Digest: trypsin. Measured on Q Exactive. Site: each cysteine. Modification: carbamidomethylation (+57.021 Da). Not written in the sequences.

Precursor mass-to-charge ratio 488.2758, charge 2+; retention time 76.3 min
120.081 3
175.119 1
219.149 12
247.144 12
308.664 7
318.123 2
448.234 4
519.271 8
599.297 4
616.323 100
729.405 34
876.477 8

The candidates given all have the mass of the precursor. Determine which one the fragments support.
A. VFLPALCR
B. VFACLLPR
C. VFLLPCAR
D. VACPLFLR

The answer is A. Totals of matched b and y ions: 8 for A, 4 for B, 6 for C and 2 for D.

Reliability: 0.99
Identified fragments:
y1: 175.119
y3: 448.234
y4: 519.271
y5: 616.323
y5(2+): 308.664
y6: 729.405
y7: 876.477
b2: 247.144
y2-NH3: 318.123
y5-NH3: 599.297
a2: 219.149
F immonium: 120.081